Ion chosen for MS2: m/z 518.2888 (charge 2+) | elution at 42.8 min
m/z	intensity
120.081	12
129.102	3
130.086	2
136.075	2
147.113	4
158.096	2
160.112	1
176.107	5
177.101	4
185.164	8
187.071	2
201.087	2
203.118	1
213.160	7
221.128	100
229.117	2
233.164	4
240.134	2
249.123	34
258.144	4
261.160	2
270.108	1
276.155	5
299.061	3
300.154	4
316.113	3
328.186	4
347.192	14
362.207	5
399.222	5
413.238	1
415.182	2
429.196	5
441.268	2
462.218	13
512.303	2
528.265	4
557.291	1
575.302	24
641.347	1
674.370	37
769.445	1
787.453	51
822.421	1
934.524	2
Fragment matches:
y1: 147.113
y2: 276.155
y3: 347.192
y4: 462.218
y5: 575.302
y6: 674.370
y7: 787.453
y8: 934.524
b2: 249.123
b3: 362.207
y1-H2O: 129.102
y1-NH3: 130.086
y2-H2O: 258.144
y5-H2O: 557.291
y7-H2O: 769.445
a2: 221.128
IV-CO internal: 185.164
DA internal: 187.071
AE internal: 201.087
IV internal: 213.160
LD internal: 229.117
FI-CO internal: 233.164
FI internal: 261.160
LDA internal: 300.154
DAE internal: 316.113
VLD internal: 328.186
VLDA internal: 399.222
LDAE internal: 429.196
IVLD internal: 441.268
imm. F: 120.081
Call: TFIVLDAEK, 99%
Modifications: none; Chemical formula: C48H78N10O15; Calculated mass: 1034.5648 Da; Explained intensity: 91%; Protein's organism: Homo sapiens; Measured neutral mass: 1034.563 Da

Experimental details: Organism of origin: Homo sapiens. The method of fragmentation was HCD.